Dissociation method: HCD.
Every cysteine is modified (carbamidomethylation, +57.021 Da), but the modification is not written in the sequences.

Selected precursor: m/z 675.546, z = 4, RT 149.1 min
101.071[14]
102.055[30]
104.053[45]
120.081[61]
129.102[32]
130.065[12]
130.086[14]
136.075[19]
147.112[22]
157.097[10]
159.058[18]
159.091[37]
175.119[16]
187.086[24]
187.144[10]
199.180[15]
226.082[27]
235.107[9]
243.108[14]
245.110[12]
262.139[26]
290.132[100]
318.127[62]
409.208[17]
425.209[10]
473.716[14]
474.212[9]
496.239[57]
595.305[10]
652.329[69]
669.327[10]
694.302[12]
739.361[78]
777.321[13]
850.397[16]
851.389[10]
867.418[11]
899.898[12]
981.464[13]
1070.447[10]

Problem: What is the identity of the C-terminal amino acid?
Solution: Lysine, written K.

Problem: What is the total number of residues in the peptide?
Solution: Residue count: 23.

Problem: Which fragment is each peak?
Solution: {"101.071": "Q immonium", "102.055": "E immonium", "104.053": "M immonium", "120.081": "F immonium", "129.102": "y1-18", "130.086": "y1-17", "147.112": "y1", "157.097": "internal GV", "159.091": "W immonium", "235.107": "internal SF", "243.108": "internal NQ", "245.110": "y2-17", "262.139": "y2", "290.132": "a2", "318.127": "b2", "409.208": "y3", "425.209": "y8-18(2+)", "496.239": "y4", "595.305": "y5", "652.329": "y6", "739.361": "y7", "850.397": "y8-17", "867.418": "y8", "981.464": "y9"}

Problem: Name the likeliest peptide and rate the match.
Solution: MWFDNQIHEADTTENQSGVSFDK (0.99)

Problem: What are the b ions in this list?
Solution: b2.

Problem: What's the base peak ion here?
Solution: m/z 290.132 is due to a2, that is, the first 2 residues (MW), charge 1+, minus CO.

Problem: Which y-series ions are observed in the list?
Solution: y1, y2, y3, y4, y5, y6, y7, y8 and y9.